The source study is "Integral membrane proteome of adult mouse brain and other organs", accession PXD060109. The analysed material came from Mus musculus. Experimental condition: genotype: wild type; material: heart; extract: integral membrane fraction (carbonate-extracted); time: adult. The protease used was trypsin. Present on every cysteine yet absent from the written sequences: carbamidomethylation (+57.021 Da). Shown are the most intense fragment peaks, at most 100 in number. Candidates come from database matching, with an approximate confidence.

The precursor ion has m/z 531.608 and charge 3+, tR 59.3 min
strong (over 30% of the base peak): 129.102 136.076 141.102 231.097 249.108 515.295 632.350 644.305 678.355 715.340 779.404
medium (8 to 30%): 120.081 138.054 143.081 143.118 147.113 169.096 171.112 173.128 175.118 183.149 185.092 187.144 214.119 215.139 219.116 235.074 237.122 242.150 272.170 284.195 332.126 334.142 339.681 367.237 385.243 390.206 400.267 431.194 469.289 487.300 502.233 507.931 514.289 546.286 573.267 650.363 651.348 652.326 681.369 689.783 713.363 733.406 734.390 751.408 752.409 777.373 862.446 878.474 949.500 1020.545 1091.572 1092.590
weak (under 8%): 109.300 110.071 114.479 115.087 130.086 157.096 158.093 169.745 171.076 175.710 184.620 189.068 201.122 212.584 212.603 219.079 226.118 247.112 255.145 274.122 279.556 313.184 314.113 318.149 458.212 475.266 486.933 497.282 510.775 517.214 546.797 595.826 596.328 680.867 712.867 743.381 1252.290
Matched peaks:
mz,ion
115.09,int AA-CO
136.08,Y immonium
141.10,a(2)
143.08,int AA
143.12,int VA-CO
157.10,int PS-CO
158.09,y(1)-NH3
169.10,b(2)
171.11,int VA
173.13,int VT-CO
175.12,y(1)
185.09,int PS
201.12,int VT
214.12,int AAA
219.12,int M(+15.99)V-CO
235.07,int SM(+15.99)
242.15,int VAA
247.11,int M(+15.99)V
255.15,y(2)-NH3
272.17,y(2)
313.18,int VAAA
314.11,int PSM(+15.99)-H2O
318.15,int M(+15.99)VA
332.13,int PSM(+15.99)
334.14,int SM(+15.99)V
339.68,y(5)^2
390.21,y(6)^2
400.27,y(3)
431.19,int PSM(+15.99)V
475.27,y(8)^2
497.28,y(4)-H2O
502.23,b(5)
507.93,y(14)^3
510.78,y(9)^2
515.30,y(4)
546.29,y(10)^2
573.27,b(6)
595.83,y(11)^2
596.33,y(11)^2 iso1
644.31,b(7)
651.35,b(8)-CH4SO
652.33,b(13)-H2O^2
678.36,y(5)
680.87,y(13)-CH4SO^2
681.37,y(13)-CH4SO^2 iso1
712.87,y(13)^2
713.36,y(13)^2 iso1
715.34,b(8)
779.40,y(6)
878.47,y(7)
949.50,y(8)
1020.55,y(9)
1091.57,y(10)
Possible identities: {"APSM(+15.99)VAAAVTYS(+27.99)KPR": "90%"}
Mods: oxidation on M4 and formylation on S12
Chemical formula: C69H113N19O22S
Share of listed intensity explained: 60%
Cleavages seen: 13 of 14
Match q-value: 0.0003
From protein: ATP synthase F(0) complex subunit g, mitochondrial (Atp5mg, Q9CPQ8)
Position in protein: 12-26
Order not fixed by the main ion series: S3-M4